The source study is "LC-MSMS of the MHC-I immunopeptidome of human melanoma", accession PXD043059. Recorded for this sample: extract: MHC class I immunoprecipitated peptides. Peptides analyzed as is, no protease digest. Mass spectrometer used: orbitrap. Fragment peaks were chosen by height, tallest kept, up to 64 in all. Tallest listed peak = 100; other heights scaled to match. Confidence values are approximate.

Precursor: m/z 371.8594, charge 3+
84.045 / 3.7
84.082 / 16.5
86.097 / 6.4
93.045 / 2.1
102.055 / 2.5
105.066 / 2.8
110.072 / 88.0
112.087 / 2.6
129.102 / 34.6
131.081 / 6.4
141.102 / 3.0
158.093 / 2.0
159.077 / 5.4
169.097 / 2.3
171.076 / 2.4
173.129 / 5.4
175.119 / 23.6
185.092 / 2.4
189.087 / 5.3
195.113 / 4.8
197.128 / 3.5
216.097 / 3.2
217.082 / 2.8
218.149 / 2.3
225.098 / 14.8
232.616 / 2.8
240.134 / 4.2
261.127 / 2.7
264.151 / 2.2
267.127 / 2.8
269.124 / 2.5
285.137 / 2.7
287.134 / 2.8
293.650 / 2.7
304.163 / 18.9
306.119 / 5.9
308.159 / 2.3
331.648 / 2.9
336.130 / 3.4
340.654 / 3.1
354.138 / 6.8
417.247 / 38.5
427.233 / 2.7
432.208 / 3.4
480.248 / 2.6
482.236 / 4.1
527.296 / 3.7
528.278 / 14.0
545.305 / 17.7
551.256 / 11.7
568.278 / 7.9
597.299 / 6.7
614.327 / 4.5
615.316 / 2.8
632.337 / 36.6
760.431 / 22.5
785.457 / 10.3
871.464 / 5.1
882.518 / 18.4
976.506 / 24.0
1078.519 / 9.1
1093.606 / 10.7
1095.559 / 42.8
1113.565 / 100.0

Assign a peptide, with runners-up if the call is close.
{"HSEKSQIER": "high"}

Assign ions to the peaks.
84.045 (imm(E-18)); 84.082 (imm(K-17)); 86.097 (imm(L/I)); 102.055 (imm(E)); 110.072 (imm(H)); 112.087 (imm(R-17)); 158.093 (y1-17); 175.119 (y1); 189.087 (internal-SE-28); 216.097 (internal-SQ); 217.082 (internal-SE); 225.098 (b2); 232.616 (b4-18^2); 264.151 (y4-18^2); 285.137 (b5^2); 287.134 (y2-17); 304.163 (y2); 308.159 (y5-17^2); 336.130 (b3-18); 340.654 (b6-17^2); 354.138 (b3); 417.247 (y3); 432.208 (internal-SEKS); 480.248 (y8-17^2); 482.236 (b4); 527.296 (y4-18); 528.278 (y4-17); 545.305 (y4); 551.256 (b5-18); 614.327 (y5-18); 615.316 (y5-17); 632.337 (y5); 760.431 (y6); 871.464 (y7-18); 976.506 (y8); 1113.565 (precursor)

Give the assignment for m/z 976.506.
The peak at m/z 976.506 comes from y8, that is, the last 8 residues (SEKSQIER), charge 1+.

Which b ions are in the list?
b2, b3, b4 and b5.

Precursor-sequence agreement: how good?
The deviation from the calculated m/z of 371.8598 is -1.0 ppm.